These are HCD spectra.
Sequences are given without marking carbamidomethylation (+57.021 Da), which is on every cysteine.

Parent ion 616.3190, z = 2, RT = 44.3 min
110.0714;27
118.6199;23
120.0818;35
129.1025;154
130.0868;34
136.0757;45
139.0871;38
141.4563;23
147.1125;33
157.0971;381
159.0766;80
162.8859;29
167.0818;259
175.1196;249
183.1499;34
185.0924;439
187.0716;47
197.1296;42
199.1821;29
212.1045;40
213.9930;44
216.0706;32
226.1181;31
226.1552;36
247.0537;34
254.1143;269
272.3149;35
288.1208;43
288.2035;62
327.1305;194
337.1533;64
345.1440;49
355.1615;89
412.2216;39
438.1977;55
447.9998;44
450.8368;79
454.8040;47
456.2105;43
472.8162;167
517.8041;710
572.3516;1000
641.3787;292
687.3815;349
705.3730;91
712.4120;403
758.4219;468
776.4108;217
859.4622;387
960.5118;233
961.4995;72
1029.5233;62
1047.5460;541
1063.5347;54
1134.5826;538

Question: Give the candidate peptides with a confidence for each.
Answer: PSSTTADGNILR - 0.99

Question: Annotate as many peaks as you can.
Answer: 572.3516 (y5); 1047.5460 (y10); 1134.5826 (y11); 758.4219 (y7); 185.0924 (b2); 859.4622 (y8); 157.0971 (a2); 687.3815 (y6); 254.1143 (b3-H2O); 167.0818 (b2-H2O); 175.1196 (y1); 960.5118 (y9); 355.1615 (b4-H2O); 159.0766 (internal AD-CO); 288.2035 (y2); 1029.5233 (y10-H2O); 345.1440 (internal TADG); 187.0716 (internal AD); 456.2105 (b5-H2O); 288.1208 (internal TAD)

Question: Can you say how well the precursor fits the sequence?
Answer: Error +2.4 ppm vs. calculated m/z 616.3175.